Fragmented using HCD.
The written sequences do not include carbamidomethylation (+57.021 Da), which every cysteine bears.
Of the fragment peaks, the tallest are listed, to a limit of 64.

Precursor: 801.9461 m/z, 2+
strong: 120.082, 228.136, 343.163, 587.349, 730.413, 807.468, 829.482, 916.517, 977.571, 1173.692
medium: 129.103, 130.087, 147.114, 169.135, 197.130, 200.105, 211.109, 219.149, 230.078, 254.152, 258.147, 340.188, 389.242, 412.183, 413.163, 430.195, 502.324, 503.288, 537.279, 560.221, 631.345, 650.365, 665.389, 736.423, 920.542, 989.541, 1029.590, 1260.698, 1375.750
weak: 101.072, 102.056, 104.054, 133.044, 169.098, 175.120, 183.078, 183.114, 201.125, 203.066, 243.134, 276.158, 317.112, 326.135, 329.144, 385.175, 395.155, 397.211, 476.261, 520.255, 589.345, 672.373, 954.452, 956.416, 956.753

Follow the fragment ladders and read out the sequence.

The precursor, m/z 801.9461 with charge state 2+, has neutral mass 1601.878 Da.

The y ions, taken from the C-terminus, build up from water plus a proton (19.018):
y1 147.114: +128.096 = K
y2 276.158: +129.044 = E
y3 389.242: +113.084 = L/I
y4 502.324: +113.082 = L/I
y5 665.389: +163.065 = Y
y6 736.423: +71.034 = A
y7 807.468: +71.045 = A
y8 920.542: +113.074 = L/I
y9 977.571: +57.029 = G
y11 1173.692: +196.121 = a gap that could be P + V
y13 1375.750: +202.058 = a gap that could be A + M, or D + S
The gap from the last y ion to the whole peptide (MH+) is 227.13, which corresponds to a gap that could be A + R, or L/I + N, or Q + V

Here is the b series, read from the N-terminus and starting from a proton (1.007):
b2 228.136: +227.129 = a gap that could be A + R, or L/I + N, or Q + V
b3 343.163: +115.027 = D
b4 430.195: +87.032 = S

That gives (227.129 Da)DS(196.121 Da)GLAAYLLEK; these steps do not settle the rest. L is written for L/I.

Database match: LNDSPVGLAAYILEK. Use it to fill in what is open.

227.129 = LN (calculated 227.127)
196.121 = PV (calculated 196.121)
Whole peptide: calculated 1601.866 Da, measured 1601.878.

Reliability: 0.99
Peak assignments: 102.056: immonium E, 129.103: y(1)-H2O, 130.087: y(1)-NH3, 147.114: y(1), 169.135: internal PV-CO, 197.130: internal PV, 203.066: internal DS, 211.109: b(2)-NH3, 228.136: b(2), 230.078: internal ND, 243.134: internal LE, 254.152: internal PVG, 258.147: y(2)-H2O, 276.158: y(2), 317.112: internal NDS, 326.135: b(3)-NH3, 343.163: b(3), 389.242: y(3), 412.183: b(4)-H2O, 413.163: b(4)-NH3, 430.195: b(4), 502.324: y(4), 587.349: y(11)++, 665.389: y(5), 736.423: y(6), 807.468: y(7), 920.542: y(8), 977.571: y(9), 1173.692: y(11), 1375.750: y(13)